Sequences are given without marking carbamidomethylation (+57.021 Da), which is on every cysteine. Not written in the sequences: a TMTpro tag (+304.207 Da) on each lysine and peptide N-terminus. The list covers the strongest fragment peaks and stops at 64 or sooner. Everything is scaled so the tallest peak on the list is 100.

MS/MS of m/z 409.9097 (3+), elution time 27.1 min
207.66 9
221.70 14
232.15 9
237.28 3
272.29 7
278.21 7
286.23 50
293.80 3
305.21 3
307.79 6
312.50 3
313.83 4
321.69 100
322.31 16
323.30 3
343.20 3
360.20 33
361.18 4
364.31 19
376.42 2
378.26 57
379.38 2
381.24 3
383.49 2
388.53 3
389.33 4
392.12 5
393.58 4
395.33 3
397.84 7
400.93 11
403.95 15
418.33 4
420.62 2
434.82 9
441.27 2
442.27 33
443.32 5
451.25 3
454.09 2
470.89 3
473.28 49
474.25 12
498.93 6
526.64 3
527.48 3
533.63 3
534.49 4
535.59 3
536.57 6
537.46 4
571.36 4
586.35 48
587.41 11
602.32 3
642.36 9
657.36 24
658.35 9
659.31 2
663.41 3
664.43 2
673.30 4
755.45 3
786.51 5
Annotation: y2 +GR at 232.15; y3 +Q at 360.20; y4 +L at 473.28; y4²⁺ at 237.28; y5 +L at 586.35; y5²⁺ at 293.80; y6 +A at 657.36; y7 +E at 786.51; b1 +H at 442.27; b1²⁺ at 221.70; b2 +E at 571.36; b2²⁺ at 286.23; b3 +A at 642.36; b3²⁺ at 321.69; b4 +L at 755.45; b4²⁺ at 378.26; b5²⁺ +L at 434.82; y3-NH3 at 343.20; prec-H2O³⁺ at 403.95; y3+i at 361.18; b1+i at 443.32; y4+i at 474.25; y5+i at 587.41; y6+i at 658.35
Top candidate: HEALLQGR (prob. 0.99)
Mods: only the fixed ones; Molecular formula: C47[13C]7H91N15[15N]2O15; Theoretical neutral mass: 1226.7056 Da; Mass error: +1.4 ppm; Backbone bonds with an ion: 6 of 7; Source protein: Coiled-coil domain-containing protein 177 (CCDC177, Q9NQR7); Position in protein: 512-519; Observed mass: 1226.707 Da; Stretches of unproven order: G7-R8

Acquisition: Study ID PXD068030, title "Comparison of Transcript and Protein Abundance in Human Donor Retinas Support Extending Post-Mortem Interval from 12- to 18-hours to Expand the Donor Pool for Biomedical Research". Sample: Homo sapiens. Recorded for this sample: material: retina (macular punch inferior to fovea); mixed in multiplex: post-mortem interval 12 h and 18 h, 7 donors; fraction: high pH fraction 21% acetonitrile. Cleavage enzyme: trypsin. Fragmentation: CID; instrument: Orbitrap Eclipse. Fragment m/z values are accurate only to about 0.5.